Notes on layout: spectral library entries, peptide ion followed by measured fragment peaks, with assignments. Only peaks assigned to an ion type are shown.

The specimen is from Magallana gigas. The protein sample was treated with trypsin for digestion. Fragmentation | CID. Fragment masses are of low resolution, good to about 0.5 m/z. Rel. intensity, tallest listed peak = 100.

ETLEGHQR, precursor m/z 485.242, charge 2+
```
• (303.30,2) = y2
• (370.40,3) = y6^2+
• (420.88,2) = y7^2+
• (473.31,1) = b4
• (476.35,100) = precursor-18^2+
• (497.34,5) = y4
• (626.39,3) = y5
• (739.46,2) = y6
• (795.46,6) = b7
• (796.61,2) = b7 13C
```
Certainty: confident, 99%

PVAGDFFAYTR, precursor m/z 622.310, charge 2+
```
• (197.18,6) = b2
• (268.24,5) = b3
• (276.30,4) = y2
• (439.39,8) = y3
• (440.24,13) = b5
• (510.30,10) = y4
• (587.41,4) = b6
• (613.34,11) = precursor-18^2+
• (657.39,17) = y5
• (658.51,4) = y5 13C
• (734.34,4) = b7
• (804.56,21) = y6
• (805.47,8) = b8
• (919.50,7) = y7
• (920.52,3) = y7 13C
• (968.45,3) = b9
• (976.45,22) = y8
• (977.45,5) = y8 13C
• (1047.50,100) = y9
• (1048.51,27) = y9 13C
• (1146.59,5) = y10
```
Certainty: confident, 99%